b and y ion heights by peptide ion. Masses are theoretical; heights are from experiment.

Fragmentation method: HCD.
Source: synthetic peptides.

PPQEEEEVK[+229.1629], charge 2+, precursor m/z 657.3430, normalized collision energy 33
* 608.817; 100 = y8²⁺
* 376.276; 40 = y1
* 991.515; 26 = y6
* 604.387; 18 = y3
* 733.429; 18 = y4
* 475.344; 17 = y2
* 862.472; 17 = y5
* 1119.573; 10 = y7
* 581.257; 9 = b5
* 323.171; 8 = b3
* 452.214; 8 = b4
* 560.290; 6 = y7²⁺
* 839.342; 6 = b7
* 195.113; 5 = b2
* 710.299; 5 = b6
* 938.410; 4 = b8
* 1216.626; 4 = y8

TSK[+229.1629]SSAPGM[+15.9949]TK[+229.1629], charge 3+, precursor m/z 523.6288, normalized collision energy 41
* 376.276; 100 = y1
* 477.323; 100 = y2
* 720.409; 82 = b5
* 681.380; 61 = y4
* 389.720; 55 = y5²⁺
* 791.446; 51 = b6
* 633.377; 42 = b4
* 778.433; 25 = y5
* 624.359; 24 = y3
* 546.345; 22 = b3
* 425.239; 6 = y6²⁺

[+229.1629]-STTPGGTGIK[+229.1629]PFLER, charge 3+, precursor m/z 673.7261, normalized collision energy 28
* 679.906; 100 = b10²⁺
* 175.119; 67 = y1
* 923.030; 67 = b14²⁺
* 750.940; 33 = y12²⁺

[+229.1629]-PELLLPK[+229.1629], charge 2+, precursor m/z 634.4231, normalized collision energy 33
* 473.328; 100 = y2
* 795.518; 54 = b5
* 682.434; 43 = b4
* 569.350; 33 = b3
* 586.413; 32 = y3
* 456.266; 28 = b2
* 699.497; 18 = y4
* 376.276; 14 = y1
* 812.581; 12 = y5

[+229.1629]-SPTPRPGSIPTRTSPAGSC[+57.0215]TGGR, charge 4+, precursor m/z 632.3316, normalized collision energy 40
* 879.931; 100 = y18²⁺
* 862.384; 57 = y9
* 515.303; 43 = b3
* 384.732; 38 = b5²⁺
* 561.827; 36 = b9²⁺
* 702.836; 35 = y14²⁺
* 317.202; 31 = b1
* 694.294; 30 = y7
* 765.331; 25 = y8
* 175.119; 24 = y1
* 831.405; 22 = y17²⁺
* 737.375; 19 = y22³⁺
* 949.416; 18 = y10
* 1050.463; 18 = y11
* 784.736; 15 = b22³⁺
* 431.695; 13 = y9²⁺
* 505.285; 13 = b8²⁺
* 492.954; 12 = b12³⁺
* 630.685; 12 = b17³⁺
* 660.877; 9 = b11²⁺
* 802.894; 9 = y16²⁺
* 550.240; 8 = y5
* 390.210; 7 = y4
* 637.272; 7 = y6
* 713.039; 7 = b19³⁺
* 555.648; 6 = b14³⁺
* 610.353; 6 = b10²⁺
* 611.678; 6 = b16³⁺
* 671.341; 6 = y20³⁺
* 765.729; 6 = b21³⁺

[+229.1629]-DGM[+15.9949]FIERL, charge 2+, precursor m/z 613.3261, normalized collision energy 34
* 345.197; 100 = b1
* 288.203; 86 = y2
* 547.779; 54 = b7²⁺
* 549.254; 51 = b3
* 696.322; 40 = b4
* 809.406; 19 = b5
* 677.398; 17 = y5
* 402.219; 15 = b2
* 417.246; 15 = y3
* 881.455; 14 = y7
* 132.102; 12 = y1
* 530.330; 12 = y4
* 938.449; 11 = b6
* 339.203; 3 = y5²⁺